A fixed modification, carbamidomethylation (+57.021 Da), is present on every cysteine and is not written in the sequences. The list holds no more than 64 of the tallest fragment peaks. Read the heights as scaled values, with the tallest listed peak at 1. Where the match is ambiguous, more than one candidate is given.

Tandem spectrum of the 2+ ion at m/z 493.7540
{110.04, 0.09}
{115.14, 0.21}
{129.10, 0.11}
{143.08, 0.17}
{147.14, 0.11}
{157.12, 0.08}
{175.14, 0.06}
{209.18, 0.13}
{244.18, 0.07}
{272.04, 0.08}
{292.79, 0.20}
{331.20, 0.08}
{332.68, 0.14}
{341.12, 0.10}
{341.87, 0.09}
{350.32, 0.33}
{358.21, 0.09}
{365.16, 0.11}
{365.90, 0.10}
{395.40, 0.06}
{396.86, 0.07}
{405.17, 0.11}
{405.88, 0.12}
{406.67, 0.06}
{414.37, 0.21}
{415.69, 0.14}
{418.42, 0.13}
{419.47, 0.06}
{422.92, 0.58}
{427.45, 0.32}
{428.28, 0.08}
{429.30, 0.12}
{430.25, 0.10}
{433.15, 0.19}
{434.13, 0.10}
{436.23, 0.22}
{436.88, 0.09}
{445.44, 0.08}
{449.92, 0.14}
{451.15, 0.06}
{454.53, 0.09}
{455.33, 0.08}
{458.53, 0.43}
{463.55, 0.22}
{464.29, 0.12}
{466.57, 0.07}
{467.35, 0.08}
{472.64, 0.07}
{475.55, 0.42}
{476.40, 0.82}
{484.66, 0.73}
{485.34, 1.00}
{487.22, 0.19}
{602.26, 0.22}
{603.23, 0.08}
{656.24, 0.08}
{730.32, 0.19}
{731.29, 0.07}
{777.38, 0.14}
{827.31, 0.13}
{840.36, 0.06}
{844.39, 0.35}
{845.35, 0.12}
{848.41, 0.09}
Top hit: AAEDPATRR (65%); another sequence or form (35%)
Precursor neutral mass: 985.493 Da
Peak labels: 115.14 -> a2; 143.08 -> b2; 157.12 -> y1-H2O; 175.14 -> y1; 244.18 -> a3; 272.04 -> b3; 331.20 -> y2; 358.21 -> y6++; 422.92 -> y7++; 458.53 -> y8++; 484.66 -> p-H2O++; 656.24 -> b7; 844.39 -> y7; 845.35 -> y7 13C

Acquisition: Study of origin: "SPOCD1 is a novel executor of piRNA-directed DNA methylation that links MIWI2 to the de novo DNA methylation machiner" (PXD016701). The sample is from Mus musculus. Proteins were digested with trypsin. MS instrument: Orbitrap Fusion Lumos | fragmentation: HCD. Fragment masses are of low resolution, good to about 0.5 m/z.